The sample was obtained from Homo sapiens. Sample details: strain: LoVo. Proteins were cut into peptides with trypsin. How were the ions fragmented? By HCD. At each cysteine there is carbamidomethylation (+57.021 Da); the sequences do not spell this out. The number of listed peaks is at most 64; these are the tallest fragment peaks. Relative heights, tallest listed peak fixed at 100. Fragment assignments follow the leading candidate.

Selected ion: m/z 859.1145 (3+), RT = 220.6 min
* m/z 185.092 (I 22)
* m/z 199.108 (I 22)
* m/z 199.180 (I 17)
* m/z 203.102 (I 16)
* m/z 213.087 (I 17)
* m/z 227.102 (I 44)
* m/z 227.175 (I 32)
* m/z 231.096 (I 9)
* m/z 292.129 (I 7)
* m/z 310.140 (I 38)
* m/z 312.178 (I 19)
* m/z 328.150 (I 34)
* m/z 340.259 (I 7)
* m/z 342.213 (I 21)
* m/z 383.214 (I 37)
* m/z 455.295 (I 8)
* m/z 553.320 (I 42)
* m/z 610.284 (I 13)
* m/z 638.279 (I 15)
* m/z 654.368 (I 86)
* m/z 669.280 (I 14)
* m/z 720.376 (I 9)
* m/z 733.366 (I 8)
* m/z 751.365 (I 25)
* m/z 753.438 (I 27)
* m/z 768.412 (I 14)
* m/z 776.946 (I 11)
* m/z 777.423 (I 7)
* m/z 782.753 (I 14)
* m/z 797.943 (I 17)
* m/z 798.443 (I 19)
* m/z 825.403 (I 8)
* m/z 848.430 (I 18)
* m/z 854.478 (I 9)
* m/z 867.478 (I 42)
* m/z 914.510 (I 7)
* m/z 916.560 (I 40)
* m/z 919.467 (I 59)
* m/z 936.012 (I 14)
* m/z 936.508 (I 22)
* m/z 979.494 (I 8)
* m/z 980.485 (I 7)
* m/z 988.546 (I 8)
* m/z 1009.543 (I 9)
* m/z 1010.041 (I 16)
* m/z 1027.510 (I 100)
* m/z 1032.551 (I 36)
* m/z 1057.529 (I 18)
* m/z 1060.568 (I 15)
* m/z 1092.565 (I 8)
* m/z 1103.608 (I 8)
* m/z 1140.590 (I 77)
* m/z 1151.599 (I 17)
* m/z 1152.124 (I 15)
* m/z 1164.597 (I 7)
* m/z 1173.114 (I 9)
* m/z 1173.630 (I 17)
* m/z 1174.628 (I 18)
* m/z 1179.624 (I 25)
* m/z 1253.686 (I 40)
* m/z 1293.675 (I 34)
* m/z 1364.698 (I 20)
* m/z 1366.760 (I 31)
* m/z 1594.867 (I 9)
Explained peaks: 312.178 is y2, 383.214 is y3, 553.320 is y5, 654.368 is y6, 753.438 is y7, 867.478 is y8, 1027.510 is y9, 1140.590 is y10, 1253.686 is y11, 1366.760 is y12, 1594.867 is y14, 797.943 is y14^2+, 854.478 is y15^2+, 936.012 is y16^2+, 1009.543 is y17^2+, 1173.114 is y20^2+, 231.096 is b2, 328.150 is b3, 1164.597 is y20-NH3^2+, 213.087 is b2-H2O, 310.140 is b3-H2O, 203.102 is a2, 199.108 is TP internal, 199.180 is LI-CO internal, 227.102 is PE internal, 227.175 is LI internal, 340.259 is LII internal, 342.213 is IGK(+43.01) internal, 455.295 is IGK(+43.01)L internal, 638.279 is PETFY internal, 751.365 is PETFYI internal, 798.443 is y14^2+ 13C, 936.508 is y16^2+ 13C, 1010.041 is y17^2+ 13C
Sequence: ETPETFYIGK(+43.01)LIICNVTGIAHR (very strong, 99%)
Modified residues: carbamylation on K10
Chemical formula: C115H183N31O34S
Calculated monoisotopic mass: 2574.3264 Da
Error: -1.9 ppm
Backbone bonds with an ion: 16 of 21
Source protein: Transcription elongation factor SPT6 (SUPT6H, Q7KZ85)
Order taken from the database: E1-T2, E4-T5, G9-K10, G18-I19, H21-R22